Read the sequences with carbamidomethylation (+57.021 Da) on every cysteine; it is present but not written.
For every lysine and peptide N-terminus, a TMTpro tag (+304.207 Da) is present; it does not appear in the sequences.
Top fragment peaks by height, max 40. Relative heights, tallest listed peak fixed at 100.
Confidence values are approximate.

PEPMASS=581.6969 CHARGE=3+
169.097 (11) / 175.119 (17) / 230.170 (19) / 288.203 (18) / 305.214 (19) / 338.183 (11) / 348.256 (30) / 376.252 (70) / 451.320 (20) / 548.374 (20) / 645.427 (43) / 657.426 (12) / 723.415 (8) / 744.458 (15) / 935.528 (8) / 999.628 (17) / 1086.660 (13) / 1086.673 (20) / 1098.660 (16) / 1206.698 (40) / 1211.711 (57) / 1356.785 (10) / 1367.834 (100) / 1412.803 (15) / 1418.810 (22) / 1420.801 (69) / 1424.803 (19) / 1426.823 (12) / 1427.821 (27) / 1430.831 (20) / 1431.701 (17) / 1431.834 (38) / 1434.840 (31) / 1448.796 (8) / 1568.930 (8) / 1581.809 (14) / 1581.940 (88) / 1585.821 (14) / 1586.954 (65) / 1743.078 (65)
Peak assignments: 305.214: cleaved tag, 348.256: a1, 376.252: b1, 451.320: y1, 548.374: y2, 645.427: y3, 657.426: b4, 744.458: b5, 999.628: y6, 1086.660: y7, 1098.660: b8, 1367.834: y10, 1743.078: p
Best candidate: APALSPTRPPK (high)
Elemental formula: C67[13C]14H137N17[15N]4O20 | Theoretical neutral mass: 1742.0700 Da | Precursor neutral mass: 1742.069 Da | Residues whose order the peaks leave open: P2-L4, P6-R8

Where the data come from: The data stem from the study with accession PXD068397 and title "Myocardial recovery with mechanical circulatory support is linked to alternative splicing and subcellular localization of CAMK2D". The biological source of the sample is Homo sapiens. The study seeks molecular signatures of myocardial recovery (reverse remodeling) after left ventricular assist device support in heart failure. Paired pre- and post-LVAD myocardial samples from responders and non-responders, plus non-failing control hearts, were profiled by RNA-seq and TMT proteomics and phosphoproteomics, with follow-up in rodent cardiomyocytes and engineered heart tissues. Enzymatic digestion was performed using trypsin. Instrument used: Q Exactive HF-X. Fragments with a clear isotope pattern were recalculated as singly charged ions.